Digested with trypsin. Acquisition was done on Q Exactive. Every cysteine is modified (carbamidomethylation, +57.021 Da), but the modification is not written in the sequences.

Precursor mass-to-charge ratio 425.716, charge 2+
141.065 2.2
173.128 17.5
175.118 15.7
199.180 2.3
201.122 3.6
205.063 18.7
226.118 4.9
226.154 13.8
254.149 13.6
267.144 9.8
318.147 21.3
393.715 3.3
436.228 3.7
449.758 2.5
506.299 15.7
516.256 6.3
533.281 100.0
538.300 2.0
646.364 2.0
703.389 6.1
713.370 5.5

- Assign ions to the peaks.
  175.118  y(1)
436.228  y(3)
533.281  y(4)
267.144  y(4)^2
646.364  y(5)
703.389  y(6)
205.063  b(2)
318.147  b(3)
516.256  y(4)-NH3
141.065  b(2)-CH4SO
254.149  b(3)-CH4SO
393.715  parent-CH4SO^2

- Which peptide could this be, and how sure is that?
  M[Oxidation]GLPFNR [0.98]

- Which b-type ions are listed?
  b2 and b3.

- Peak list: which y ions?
  y1, y3, y4, y5 and y6.

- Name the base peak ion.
  The ion observed at m/z 533.281 is y(4). It represents the last 4 residues (PFNR), charge 1+.

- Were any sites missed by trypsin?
  None were missed.